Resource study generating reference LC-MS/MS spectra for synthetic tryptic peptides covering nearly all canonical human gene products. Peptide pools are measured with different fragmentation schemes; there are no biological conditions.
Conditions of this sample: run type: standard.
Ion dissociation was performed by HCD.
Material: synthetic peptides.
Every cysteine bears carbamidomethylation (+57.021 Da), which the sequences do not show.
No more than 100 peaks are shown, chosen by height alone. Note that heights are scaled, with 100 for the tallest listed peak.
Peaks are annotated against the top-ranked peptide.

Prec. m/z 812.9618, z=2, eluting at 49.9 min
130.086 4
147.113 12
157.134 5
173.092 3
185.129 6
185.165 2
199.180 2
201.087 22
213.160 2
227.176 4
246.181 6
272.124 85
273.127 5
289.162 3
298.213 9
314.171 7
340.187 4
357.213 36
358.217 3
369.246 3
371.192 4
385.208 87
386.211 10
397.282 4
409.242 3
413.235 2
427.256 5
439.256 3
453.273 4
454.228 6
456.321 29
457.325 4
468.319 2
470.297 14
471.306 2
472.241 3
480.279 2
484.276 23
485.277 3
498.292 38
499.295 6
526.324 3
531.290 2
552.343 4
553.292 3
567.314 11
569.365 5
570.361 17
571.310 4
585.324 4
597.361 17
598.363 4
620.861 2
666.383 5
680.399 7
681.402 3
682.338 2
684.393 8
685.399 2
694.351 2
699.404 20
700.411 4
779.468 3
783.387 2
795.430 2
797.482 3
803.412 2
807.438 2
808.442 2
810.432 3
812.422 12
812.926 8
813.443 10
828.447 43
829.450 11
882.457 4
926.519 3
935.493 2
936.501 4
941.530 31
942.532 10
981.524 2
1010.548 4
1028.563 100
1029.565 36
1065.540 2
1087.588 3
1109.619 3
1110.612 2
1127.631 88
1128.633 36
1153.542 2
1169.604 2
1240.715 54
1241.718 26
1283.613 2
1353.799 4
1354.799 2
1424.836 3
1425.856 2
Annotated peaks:
- 130.086: y1-NH3
- 147.113: y1
- 157.134: internal-AI-CO
- 173.092: a2
- 185.129: internal-AI
- 185.165: internal-IV-CO
- 199.180: internal-II-CO
- 201.087: b2
- 213.160: internal-IV
- 227.176: internal-II
- 246.181: y2
- 272.124: b3
- 273.127: b3 M+1
- 298.213: internal-AII
- 314.171: internal-EAI
- 357.213: a4
- 358.217: a4 M+1
- 385.208: b4
- 386.211: b4 M+1
- 397.282: internal-AIIV
- 427.256: internal-EAII
- 454.228: internal-ENPL
- 456.321: y4
- 457.325: y4 M+1
- 470.297: a5
- 480.279: b5-H2O
- 498.292: b5
- 499.295: b5 M+1
- 569.365: a6
- 570.361: y5
- 597.361: b6
- 598.363: b6 M+1
- 620.861: y11^2
- 666.383: b7-H2O
- 684.393: b7
- 685.399: b7 M+1
- 699.404: y6
- 700.411: y6 M+1
- 779.468: b8-H2O
- 797.482: b8
- 810.432: y7-H2O
- 828.447: y7
- 829.450: y7 M+1
- 926.519: b9
- 941.530: y8
- 942.532: y8 M+1
- 1010.548: y9-H2O
- 1028.563: y9
- 1029.565: y9 M+1
- 1109.619: y10-H2O
- 1127.631: y10
- 1128.633: y10 M+1
- 1169.604: b11
- 1240.715: y11
- 1241.718: y11 M+1
- 1353.799: y12
- 1354.799: y12 M+1
- 1424.836: y13
Leading candidate: AEAIIVSLEENPLVK
Assignment confidence: almost certain, 99%
PTMs: none | Formula: C73H125N17O24 | Calculated monoisotopic mass: 1623.9083 Da | Precursor error: +0.4 ppm | Backbone bonds with an ion: 12 of 14 | Neutral mass: 1623.909 Da | Residues the ladder does not order: A1-E2, P12-L13